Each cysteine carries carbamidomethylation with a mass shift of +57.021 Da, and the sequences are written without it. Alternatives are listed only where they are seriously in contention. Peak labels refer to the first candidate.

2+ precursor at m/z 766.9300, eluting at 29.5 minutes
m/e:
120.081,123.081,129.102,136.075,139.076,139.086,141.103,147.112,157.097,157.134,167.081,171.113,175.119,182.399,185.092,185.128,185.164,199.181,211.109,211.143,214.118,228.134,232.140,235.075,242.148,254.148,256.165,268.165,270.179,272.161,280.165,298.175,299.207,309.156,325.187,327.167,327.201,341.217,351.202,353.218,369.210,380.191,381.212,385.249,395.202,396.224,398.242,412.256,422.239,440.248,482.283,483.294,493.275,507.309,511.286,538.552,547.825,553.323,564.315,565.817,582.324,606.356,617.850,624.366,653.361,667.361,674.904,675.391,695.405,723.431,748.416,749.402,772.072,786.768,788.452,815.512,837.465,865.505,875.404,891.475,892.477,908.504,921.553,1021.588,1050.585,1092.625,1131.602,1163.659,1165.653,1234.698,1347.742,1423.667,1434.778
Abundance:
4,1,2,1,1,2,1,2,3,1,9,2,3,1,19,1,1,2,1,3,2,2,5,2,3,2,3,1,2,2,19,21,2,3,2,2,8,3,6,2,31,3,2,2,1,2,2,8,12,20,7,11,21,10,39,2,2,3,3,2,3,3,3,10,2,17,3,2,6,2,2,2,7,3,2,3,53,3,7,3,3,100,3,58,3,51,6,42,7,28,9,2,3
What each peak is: 175.12: y1 +R | 232.14: y2 +G | 482.28: y4 +LH | 553.32: y5 +A | 667.36: y6 +N | 837.47: y8 +AV | 908.50: y9 +A | 1021.59: y10 +I | 1092.63: y11 +A | 1234.70: y13 +AA | 617.85: y13^2+ | 185.09: b2 +PS | 298.18: b3 +I | 369.21: b4 +A | 440.25: b5 +A | 511.29: b6 +A | 624.37: b7 +I | 695.41: b8 +A | 865.51: b10 +AV | 1050.59: b12 +NA | 749.40: y7-NH3 | 891.48: y9-NH3 | 167.08: b2-H2O | 280.17: b3-H2O | 351.20: b4-H2O | 422.24: b5-H2O | 493.28: b6-H2O | 606.36: b7-H2O | 157.10: a2 | 270.18: a3 | 341.22: a4 | 412.26: a5 | 483.29: a6 | 157.13: internal IA-CO | 171.11: internal AV | 185.13: internal IA | 214.12: internal VN | 242.15: internal AAV | 254.15: internal SIA-H2O | 256.17: internal IAA | 272.16: internal SIA | 327.20: internal IAAA | 892.48: y9-NH3 13C
Sequences that fit: {"PSIAAAIAAVNALHGR as its M+1 isotope": "90%"}
PTMs: none; Elemental formula: C67H114N22O19; Explained intensity: 77%; Species: Homo sapiens; Neutral mass: 1531.845 Da (M+1 peak); Residues the ladder does not order: P1-S2, A9-V10, L13-H14

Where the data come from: Source species: Homo sapiens. Fragmentation used: HCD.